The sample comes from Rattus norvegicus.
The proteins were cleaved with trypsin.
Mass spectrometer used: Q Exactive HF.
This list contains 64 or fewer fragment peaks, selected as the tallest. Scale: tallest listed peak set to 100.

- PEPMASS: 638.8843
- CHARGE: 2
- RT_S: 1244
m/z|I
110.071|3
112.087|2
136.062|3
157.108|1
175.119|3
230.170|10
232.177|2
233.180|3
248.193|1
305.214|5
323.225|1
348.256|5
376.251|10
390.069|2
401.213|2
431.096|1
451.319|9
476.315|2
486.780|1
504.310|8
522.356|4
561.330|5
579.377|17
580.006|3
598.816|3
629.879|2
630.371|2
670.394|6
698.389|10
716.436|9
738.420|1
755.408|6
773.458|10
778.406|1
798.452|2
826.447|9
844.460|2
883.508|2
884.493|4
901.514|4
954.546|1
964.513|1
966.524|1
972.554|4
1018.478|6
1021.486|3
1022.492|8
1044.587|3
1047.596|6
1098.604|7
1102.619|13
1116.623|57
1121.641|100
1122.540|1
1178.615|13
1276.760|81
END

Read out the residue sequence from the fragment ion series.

The precursor has m/z 638.8843 and charge 2+, which gives a neutral mass of 1275.754 Da.

y series, reading in from the C-terminus, initial value water plus a proton (19.018):
y1 451.319: +432.301 = K(+304.21)
y2 522.356: +71.037 = A
y3 579.377: +57.021 = G
y4 716.436: +137.059 = H
y5 773.458: +57.022 = G
y6 901.514: +128.056 = Q
Between the last y ion and the whole peptide (MH+): 375.25 = A with the terminal +304.21

The b ions, taken from the N-terminus, build up from a proton (1.007):
b1 376.251: +375.244 = A with the terminal +304.21
b2 504.310: +128.059 = Q
b3 561.330: +57.020 = G
b4 698.389: +137.059 = H
b5 755.408: +57.019 = G
b6 826.447: +71.039 = A
From the last b ion up to MH+ less water: 432.30 = K(+304.21)

Match = [TMTpro]-AQGHGAK[TMTpro], mass (calc.) = 1275.754 Da.

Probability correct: 99%
Fragment matches:
ion	m/z
y1	451.319
y2	522.356
y3	579.377
y4	716.436
y5	773.458
y6	901.514
b1	376.251
b2	504.310
b3	561.330
b4	698.389
b5	755.408
b6	826.447
y6-NH3	884.493
a1	348.256
a2	476.315
a4	670.394
a6	798.452
p-H2O^2	629.879
p-NH3^2	630.371
p	1276.760
immonium H	110.071
tag ion	305.214